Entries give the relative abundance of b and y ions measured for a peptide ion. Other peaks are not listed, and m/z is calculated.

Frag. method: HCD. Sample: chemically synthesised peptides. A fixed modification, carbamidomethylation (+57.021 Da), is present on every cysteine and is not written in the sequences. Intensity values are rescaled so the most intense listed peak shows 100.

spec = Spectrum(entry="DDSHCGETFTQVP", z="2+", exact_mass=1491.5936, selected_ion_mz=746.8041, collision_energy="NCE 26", MZ=np.array([116.0706, 215.1390, 525.1851, 575.7089, 639.7382, 689.2724, 689.2906, 801.2468, 902.2945, 1049.3629, 1150.4105, 1278.4691, 1377.5376]), I=np.array([100, 35, 17, 57, 70, 43, 43, 23, 26, 35, 19, 60, 31]), ann=["y1", "y2", "b9²⁺", "b10²⁺", "b11²⁺", "b12²⁺", "y12²⁺", "b7", "b8", "b9", "b10", "b11", "b12"])

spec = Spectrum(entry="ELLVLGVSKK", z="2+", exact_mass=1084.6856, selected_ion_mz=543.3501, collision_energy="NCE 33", MZ=np.array([147.1128, 243.1339, 275.2078, 316.2105, 356.2180, 362.2398, 365.7447, 422.2867, 455.2864, 461.3082, 478.8288, 518.3297, 631.4138, 730.4822, 843.5662]), I=np.array([89, 100, 8, 5, 48, 22, 6, 16, 13, 8, 5, 81, 89, 61, 44]), ann=["y1", "b2", "y2", "y6²⁺", "b3", "y3", "y7²⁺", "y8²⁺", "b4", "y4", "y9²⁺", "y5", "y6", "y7", "y8"])

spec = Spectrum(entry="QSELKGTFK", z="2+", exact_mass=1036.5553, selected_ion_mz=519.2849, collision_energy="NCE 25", MZ=np.array([147.1128, 216.0979, 290.6763, 294.1812, 345.1405, 347.2183, 395.2289, 411.7396, 446.2322, 452.2504, 455.2556, 458.2245, 580.3453, 586.3195, 643.3409, 693.4294, 744.3887, 822.4720, 891.4570, 909.5040]), I=np.array([74, 42, 2, 26, 23, 31, 9, 14, 20, 100, 50, 13, 64, 3, 2, 50, 5, 67, 23, 41]), ann=["y1", "b2", "y5²⁺", "y2", "b3", "y6²⁺", "y3", "y7²⁺", "b8²⁺", "y4", "y8²⁺", "b4", "y5", "b5", "b6", "y6", "b7", "y7", "b8", "y8"])

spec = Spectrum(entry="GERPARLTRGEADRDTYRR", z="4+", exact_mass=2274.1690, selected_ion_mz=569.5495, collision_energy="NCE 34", MZ=np.array([175.1190, 187.0713, 298.1692, 334.1854, 343.1725, 355.6826, 433.7332, 470.5797, 499.2502, 522.6133, 526.7653, 547.8125, 560.9557, 595.3311, 612.3338, 645.0085, 701.0264, 705.3658, 710.3580, 783.4164]), I=np.array([100, 6, 14, 7, 17, 12, 26, 5, 5, 12, 14, 4, 17, 14, 10, 7, 59, 27, 8, 9]), ann=["y1", "b2", "y4²⁺", "b6²⁺", "b3", "y5²⁺", "y6²⁺", "b13³⁺", "y12³⁺", "b14³⁺", "y8²⁺", "b10²⁺", "b15³⁺", "y4", "b11²⁺", "y16³⁺", "b18³⁺", "b13²⁺", "y5", "b14²⁺"])

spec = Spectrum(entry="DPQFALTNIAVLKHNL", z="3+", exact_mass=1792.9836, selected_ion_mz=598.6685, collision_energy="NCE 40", MZ=np.array([132.1019, 213.0870, 246.1448, 312.6950, 341.1456, 362.2292, 383.2037, 397.7478, 454.2898, 488.2140, 511.2987, 559.2511, 561.8351, 618.3771, 624.3828, 672.3351, 723.4512, 773.3828, 794.4883, 887.4258, 907.5724, 1000.5098, 1021.6153, 1122.6630]), I=np.array([6, 22, 13, 2, 30, 3, 100, 4, 1, 16, 35, 28, 4, 2, 27, 15, 22, 6, 31, 5, 6, 2, 3, 4]), ann=["y1", "b2", "y2", "y5²⁺", "b3", "y6²⁺", "y3", "y7²⁺", "y8²⁺", "b4", "y4", "b5", "y10²⁺", "y11²⁺", "y5", "b6", "y6", "b7", "y7", "b8", "y8", "b9", "y9", "y10"])

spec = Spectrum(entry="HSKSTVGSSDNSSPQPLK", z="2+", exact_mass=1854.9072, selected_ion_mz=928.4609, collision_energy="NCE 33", MZ=np.array([147.1128, 225.0982, 260.1969, 353.1932, 357.2496, 541.2729, 582.3610, 637.7840, 640.3413, 669.3930, 697.3628, 750.3397, 784.3948, 816.4154, 859.9314, 870.4680, 985.4949, 986.4537, 1072.5270, 1100.4967, 1159.5590, 1216.5804, 1274.5608, 1315.6488, 1416.6965, 1499.6721, 1503.7285]), I=np.array([13, 63, 6, 13, 100, 4, 48, 4, 33, 7, 7, 4, 7, 32, 20, 22, 5, 15, 12, 3, 12, 66, 15, 22, 18, 20, 18]), ann=["y1", "b2", "y2", "b3", "y3", "b5", "y5", "b13²⁺", "b6", "y6", "b7", "b15²⁺", "b8", "y16²⁺", "y17²⁺", "y8", "y9", "b10", "y10", "b11", "y11", "y12", "b13", "y13", "y14", "b15", "y15"])

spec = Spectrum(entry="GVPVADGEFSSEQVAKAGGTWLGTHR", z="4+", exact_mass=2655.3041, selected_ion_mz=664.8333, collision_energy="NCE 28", MZ=np.array([157.0972, 175.1190, 207.1164, 235.6271, 254.1499, 292.1692, 312.1779, 353.2183, 385.2088, 413.2256, 424.2554, 435.7327, 464.2434, 470.2470, 492.7541, 494.6039, 528.2727, 537.6181, 539.2824, 566.6288, 583.3311, 592.3202, 595.6395, 596.3038, 627.8387, 644.6623, 677.3729, 687.6765, 706.6836, 741.4022, 745.0259, 768.7050, 801.7278, 805.9235, 828.0714, 834.0787, 849.4395, 870.4581, 892.9556, 927.4796, 959.4469, 966.4897, 984.5010, 1055.5381, 1059.5217, 1117.0353, 1152.5538]), I=np.array([18, 8, 2, 8, 8, 19, 3, 3, 10, 9, 4, 2, 2, 100, 2, 5, 6, 2, 2, 8, 32, 9, 5, 4, 30, 10, 24, 2, 10, 20, 11, 43, 12, 11, 3, 74, 15, 2, 20, 2, 6, 16, 6, 4, 6, 6, 10]), ann=["b2", "y1", "y3²⁺", "y4²⁺", "b3", "y5²⁺", "y2", "b4", "y6²⁺", "y3", "b5", "y7²⁺", "y8²⁺", "y4", "y9²⁺", "y14³⁺", "y10²⁺", "y15³⁺", "b6", "y16³⁺", "y5", "y11²⁺", "y17³⁺", "b7", "y12²⁺", "y18³⁺", "y13²⁺", "y19³⁺", "y20³⁺", "y14²⁺", "y21³⁺", "y22³⁺", "y23³⁺", "y15²⁺", "b25³⁺", "y24³⁺", "y16²⁺", "y7", "y17²⁺", "y8", "b10", "y18²⁺", "y9", "y10", "y20²⁺", "y21²⁺", "y22²⁺"])

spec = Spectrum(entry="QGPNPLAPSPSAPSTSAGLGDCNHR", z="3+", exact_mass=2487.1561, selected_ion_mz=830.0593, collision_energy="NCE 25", MZ=np.array([175.1190, 186.0873, 293.6294, 312.1779, 397.1830, 436.1956, 464.7063, 543.7409, 586.2515, 594.2647, 607.3198, 678.3569, 686.3071, 701.2784, 721.8257, 758.2999, 813.8681, 857.3841, 862.4418, 871.3839, 905.9105, 928.4054, 941.4290, 997.9711, 999.4425, 1046.4974, 1086.4745, 1103.5189, 1117.5636, 1152.0453, 1187.5222, 1274.5542, 1371.6069]), I=np.array([2, 1, 1, 1, 3, 1, 2, 1, 1, 1, 4, 13, 11, 1, 2, 8, 15, 3, 2, 2, 100, 7, 30, 4, 3, 26, 2, 1, 7, 1, 1, 1, 7]), ann=["y1", "b2", "y4²⁺", "y2", "b4", "y7²⁺", "y8²⁺", "y10²⁺", "y4", "y11²⁺", "b6", "b7", "y13²⁺", "y5", "y14²⁺", "y6", "y16²⁺", "y17²⁺", "b9", "y7", "y18²⁺", "y8", "y19²⁺", "y20²⁺", "y9", "y21²⁺", "y10", "y22²⁺", "b12", "y23²⁺", "y11", "y12", "y13"])

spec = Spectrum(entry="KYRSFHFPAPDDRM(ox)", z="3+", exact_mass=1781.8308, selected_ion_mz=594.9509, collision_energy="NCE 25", MZ=np.array([166.0532, 322.1544, 325.1341, 409.1791, 410.2166, 437.1813, 482.7133, 483.7509, 532.2772, 567.7958, 649.2610, 668.2930, 673.8356, 720.2981, 731.3491, 809.3997, 817.3509, 819.4260, 827.8752, 964.4193, 966.4944]), I=np.array([11, 2, 6, 41, 17, 7, 10, 100, 6, 19, 24, 1, 6, 5, 2, 2, 51, 8, 2, 3, 19]), ann=["y1", "y2", "y5²⁺", "y7²⁺", "b6²⁺", "y3", "y8²⁺", "b7²⁺", "b8²⁺", "b9²⁺", "y5", "y11²⁺", "b11²⁺", "y6", "b12²⁺", "b13²⁺", "y7", "b6", "y13²⁺", "y8", "b7"])

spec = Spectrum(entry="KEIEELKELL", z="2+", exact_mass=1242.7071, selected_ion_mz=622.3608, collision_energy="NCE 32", MZ=np.array([132.1019, 245.1860, 258.1448, 371.2289, 374.2286, 435.7502, 500.2715, 502.3235, 556.8135, 615.4076, 629.3141, 742.3981, 744.4502, 870.4931, 873.4928, 986.5768, 999.5357, 1112.6198, 1115.6194]), I=np.array([19, 38, 19, 47, 3, 2, 75, 28, 57, 12, 35, 100, 8, 26, 19, 16, 31, 6, 13]), ann=["y1", "y2", "b2", "b3", "y3", "b7²⁺", "b4", "y4", "b9²⁺", "y5", "b5", "b6", "y6", "b7", "y7", "y8", "b8", "b9", "y9"])

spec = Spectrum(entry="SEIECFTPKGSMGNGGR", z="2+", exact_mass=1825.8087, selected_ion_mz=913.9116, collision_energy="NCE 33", MZ=np.array([175.1190, 217.0819, 330.1660, 459.2086, 460.2263, 480.7376, 531.2615, 591.2668, 604.7957, 619.2392, 678.2988, 684.8110, 735.3203, 749.3323, 805.8743, 863.4152, 867.3553, 960.4680, 1061.5156, 1208.5841, 1368.6147]), I=np.array([3, 24, 16, 11, 7, 8, 3, 3, 2, 2, 3, 12, 25, 10, 7, 8, 3, 100, 26, 13, 8]), ann=["y1", "b2", "b3", "b4", "y5", "y10²⁺", "y11²⁺", "y6", "y12²⁺", "b5", "y7", "y13²⁺", "y8", "y14²⁺", "y15²⁺", "y9", "b7", "y10", "y11", "y12", "y13"])

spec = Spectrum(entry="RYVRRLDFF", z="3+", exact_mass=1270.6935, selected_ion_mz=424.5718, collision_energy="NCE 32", MZ=np.array([166.0863, 313.1547, 320.1717, 366.2248, 419.2401, 422.7668, 476.7718, 480.2803, 553.8145, 558.3035, 697.3668]), I=np.array([100, 21, 17, 21, 29, 15, 5, 36, 6, 36, 10]), ann=["y1", "y2", "b2", "b5²⁺", "b3", "b6²⁺", "y7²⁺", "b7²⁺", "b8²⁺", "y8²⁺", "y5"])

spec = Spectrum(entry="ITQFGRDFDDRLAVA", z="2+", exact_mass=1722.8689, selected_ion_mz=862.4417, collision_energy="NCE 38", MZ=np.array([189.1234, 215.1390, 343.1976, 529.3456, 644.3726, 676.3231, 691.3466, 703.3886, 759.3995, 768.3837, 805.8997, 817.9179, 818.4155, 906.4680, 1021.4949, 1080.5109, 1195.5378]), I=np.array([16, 16, 13, 60, 100, 33, 6, 8, 11, 20, 6, 11, 25, 28, 17, 76, 34]), ann=["y2", "b2", "b3", "y5", "y6", "b11²⁺", "y12²⁺", "b6", "y7", "b13²⁺", "y14²⁺", "b14²⁺", "b7", "y8", "y9", "b9", "b10"])

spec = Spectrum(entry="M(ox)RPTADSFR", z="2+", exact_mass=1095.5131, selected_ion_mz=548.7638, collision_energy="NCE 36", MZ=np.array([175.1190, 287.1443, 304.1438, 322.1874, 344.6578, 348.6692, 397.1956, 409.2194, 475.2462, 524.2463, 573.2814, 595.2834, 688.3083, 696.3311, 775.3403, 793.3839, 922.4088]), I=np.array([36, 1, 7, 4, 1, 1, 25, 90, 12, 6, 2, 12, 18, 10, 10, 100, 3]), ann=["y1", "b5²⁺", "b2", "y2", "b6²⁺", "y6²⁺", "y7²⁺", "y3", "y8²⁺", "y4", "b5", "y5", "b6", "y6", "b7", "y7", "b8"])